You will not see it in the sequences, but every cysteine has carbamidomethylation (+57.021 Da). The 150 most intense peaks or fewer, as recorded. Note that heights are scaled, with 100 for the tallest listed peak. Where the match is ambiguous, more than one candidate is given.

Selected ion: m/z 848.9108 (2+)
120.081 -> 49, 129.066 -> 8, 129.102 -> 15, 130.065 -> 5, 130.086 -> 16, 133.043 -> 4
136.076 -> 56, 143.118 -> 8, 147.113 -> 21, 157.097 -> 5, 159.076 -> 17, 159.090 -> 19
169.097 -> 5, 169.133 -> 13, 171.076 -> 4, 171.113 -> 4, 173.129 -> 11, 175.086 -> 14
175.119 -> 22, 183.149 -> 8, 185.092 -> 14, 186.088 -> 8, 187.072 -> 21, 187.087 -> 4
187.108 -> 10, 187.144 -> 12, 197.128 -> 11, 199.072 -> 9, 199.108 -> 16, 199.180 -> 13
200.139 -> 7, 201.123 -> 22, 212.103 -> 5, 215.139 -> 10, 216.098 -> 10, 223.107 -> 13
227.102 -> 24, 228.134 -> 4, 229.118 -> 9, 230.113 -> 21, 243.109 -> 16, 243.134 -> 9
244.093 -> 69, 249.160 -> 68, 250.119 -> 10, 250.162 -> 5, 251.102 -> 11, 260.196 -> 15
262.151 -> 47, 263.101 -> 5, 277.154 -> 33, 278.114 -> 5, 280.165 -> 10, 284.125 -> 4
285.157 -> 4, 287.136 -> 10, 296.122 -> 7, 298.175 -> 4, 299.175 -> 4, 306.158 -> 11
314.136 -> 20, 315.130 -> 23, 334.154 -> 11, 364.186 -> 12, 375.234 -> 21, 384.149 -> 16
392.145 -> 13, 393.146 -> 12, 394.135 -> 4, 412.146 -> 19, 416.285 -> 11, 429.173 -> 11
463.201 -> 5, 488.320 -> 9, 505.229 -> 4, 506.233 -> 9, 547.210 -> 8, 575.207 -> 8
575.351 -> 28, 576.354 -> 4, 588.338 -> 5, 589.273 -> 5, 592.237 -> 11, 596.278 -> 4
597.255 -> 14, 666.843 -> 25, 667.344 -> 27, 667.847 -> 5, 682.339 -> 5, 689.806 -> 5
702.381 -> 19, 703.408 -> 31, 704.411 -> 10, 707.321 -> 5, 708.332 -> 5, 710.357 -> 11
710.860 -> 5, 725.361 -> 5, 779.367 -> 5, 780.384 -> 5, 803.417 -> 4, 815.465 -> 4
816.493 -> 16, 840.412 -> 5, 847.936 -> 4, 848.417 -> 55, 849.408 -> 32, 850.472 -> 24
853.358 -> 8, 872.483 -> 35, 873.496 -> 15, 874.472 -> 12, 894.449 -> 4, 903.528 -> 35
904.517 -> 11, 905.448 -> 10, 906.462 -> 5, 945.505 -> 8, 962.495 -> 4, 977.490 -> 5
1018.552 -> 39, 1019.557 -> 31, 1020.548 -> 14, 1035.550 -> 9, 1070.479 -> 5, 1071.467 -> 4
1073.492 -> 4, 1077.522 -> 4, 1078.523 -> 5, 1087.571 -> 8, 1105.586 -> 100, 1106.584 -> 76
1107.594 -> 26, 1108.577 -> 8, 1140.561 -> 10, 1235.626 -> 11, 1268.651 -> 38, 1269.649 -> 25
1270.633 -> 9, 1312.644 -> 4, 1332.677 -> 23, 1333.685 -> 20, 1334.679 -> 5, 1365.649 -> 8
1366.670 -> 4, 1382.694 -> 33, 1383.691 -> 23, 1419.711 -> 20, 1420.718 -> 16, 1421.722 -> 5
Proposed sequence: DAGANYSDSLQSLISR (firm, 99%)
Monoisotopic mass: 1695.8064 Da; Matched intensity: 44%; Bond coverage: 14 of 15; Source protein: Kinase, NEK (GL50803_0017318, A8B3E4)
Matched peaks: 1105.586 (y10) | 1106.584 (y10 M+1) | 244.093 (b3) | 136.076 (Y immonium) | 262.151 (y2) | 1018.552 (y9) | 1268.651 (y11) | 903.528 (y8) | 1382.694 (y12) | 703.408 (y6) | 1019.557 (y9 M+1) | 575.351 (y5) | 1107.594 (y10 M+2) | 1269.649 (y11 M+1) | 315.130 (b4) | 1383.691 (y12 M+1) | 175.119 (y1) | 201.123 (internal SL) | 187.072 (b2) | 375.234 (y3) | 412.146 (b5-NH3) | 159.076 (a2) | 816.493 (y7) | 243.109 (internal GAN) | 223.107 (internal YS-CO) | 251.102 (internal YS) | 173.129 (internal SL-CO) | 592.237 (b6) | 429.173 (b5) | 287.136 (a4) | 250.119 (internal NY-CO) | 216.098 (a3) | 704.411 (y6 M+1) | 488.320 (y4) | 129.066 (internal AG) | 575.207 (b6-NH3) | 186.088 (internal AN) | 1087.571 (y10-H2O) | 278.114 (internal NY) | 576.354 (y5 M+1)

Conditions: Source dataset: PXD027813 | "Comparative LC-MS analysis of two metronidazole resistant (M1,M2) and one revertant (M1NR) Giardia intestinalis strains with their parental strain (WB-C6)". This sample is of Giardia lamblia ATCC 50803 origin. The digesting enzyme was trypsin. MS2 spectra: HCD, acquired on Q Exactive Plus.